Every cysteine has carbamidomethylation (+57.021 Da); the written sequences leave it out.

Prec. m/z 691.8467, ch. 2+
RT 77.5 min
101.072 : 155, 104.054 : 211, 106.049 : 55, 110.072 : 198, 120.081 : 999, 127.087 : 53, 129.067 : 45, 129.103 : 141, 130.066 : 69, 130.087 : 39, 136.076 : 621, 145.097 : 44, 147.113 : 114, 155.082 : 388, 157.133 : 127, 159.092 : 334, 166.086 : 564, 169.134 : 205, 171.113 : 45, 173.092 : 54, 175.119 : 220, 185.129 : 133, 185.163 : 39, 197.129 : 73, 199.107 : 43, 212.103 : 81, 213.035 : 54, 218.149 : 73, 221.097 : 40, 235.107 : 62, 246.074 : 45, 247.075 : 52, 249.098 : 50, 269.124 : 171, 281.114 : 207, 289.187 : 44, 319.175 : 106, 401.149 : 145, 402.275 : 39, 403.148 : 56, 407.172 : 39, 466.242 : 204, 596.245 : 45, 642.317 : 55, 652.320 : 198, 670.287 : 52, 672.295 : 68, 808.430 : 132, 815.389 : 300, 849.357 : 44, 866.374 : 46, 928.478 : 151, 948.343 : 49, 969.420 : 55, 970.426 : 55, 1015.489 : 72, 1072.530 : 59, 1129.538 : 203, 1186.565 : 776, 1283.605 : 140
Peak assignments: 175.119 (y1) | 319.175 (y3) | 466.242 (y4) | 652.320 (y5) | 815.389 (y6) | 928.478 (y7) | 1015.489 (y8) | 1072.530 (y9) | 1129.538 (y10) | 1186.565 (y11) | 1283.605 (y12) | 642.317 (y12^2+) | 197.129 (b2) | 169.134 (a2) | 127.087 (int PG-CO) | 155.082 (int PG) | 212.103 (int PGG) | 235.107 (int FS) | 269.124 (int PGGG) | 120.081 (immonium F) | 136.076 (immonium Y) | 159.092 (immonium W)
Peptide matches:
1) VPGGGSLYWFSGR	99%
PTMs: none
Bonds covered: 11 of 12

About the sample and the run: Species sampled: Microbacterium sp. Sample details: strain: HG3. Enzyme: trypsin. Instrument | Q Exactive HF.